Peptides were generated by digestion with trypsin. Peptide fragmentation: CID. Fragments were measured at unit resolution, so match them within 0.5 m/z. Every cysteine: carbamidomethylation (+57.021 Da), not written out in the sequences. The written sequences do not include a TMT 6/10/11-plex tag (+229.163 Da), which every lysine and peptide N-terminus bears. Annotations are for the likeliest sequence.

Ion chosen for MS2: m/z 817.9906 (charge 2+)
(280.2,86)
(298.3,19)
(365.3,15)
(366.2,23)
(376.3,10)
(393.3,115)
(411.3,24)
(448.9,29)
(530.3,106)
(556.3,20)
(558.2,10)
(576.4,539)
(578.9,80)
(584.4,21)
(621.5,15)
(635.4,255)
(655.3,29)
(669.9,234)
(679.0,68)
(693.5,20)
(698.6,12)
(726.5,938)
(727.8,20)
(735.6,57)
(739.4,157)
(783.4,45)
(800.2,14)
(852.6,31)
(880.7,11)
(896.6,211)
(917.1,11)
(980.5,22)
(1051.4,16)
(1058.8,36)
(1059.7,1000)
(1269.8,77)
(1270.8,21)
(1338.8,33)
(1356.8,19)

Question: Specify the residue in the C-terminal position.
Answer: The residue is phenylalanine (F).

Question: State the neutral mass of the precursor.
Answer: 1633.967 Da [(m/z − 1.00728) × 2].

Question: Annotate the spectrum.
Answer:
366.2 → y3
576.4 → y5
739.4 → y6
852.6 → y7
980.5 → y8
584.4 → b3
655.3 → b4
783.4 → b5
896.6 → b6
1059.7 → b7
1269.8 → b9
1356.8 → b10
1338.8 → b10-H2O
1270.8 → b9 isotope

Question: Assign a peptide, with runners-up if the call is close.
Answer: LQIAQLYPISIF
Match confidence: 99%

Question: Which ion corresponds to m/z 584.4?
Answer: Ion: b3. m/z: 584.4. Corresponds to the first 3 residues (LQI), charge 1+.

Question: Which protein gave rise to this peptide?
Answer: Disks large homolog 1 (DLG1, Q12959), residues 818 to 829.

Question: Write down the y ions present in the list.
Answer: y3, y5, y6, y7 and y8.

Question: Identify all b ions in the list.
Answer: b3, b4, b5, b6, b7, b9 and b10.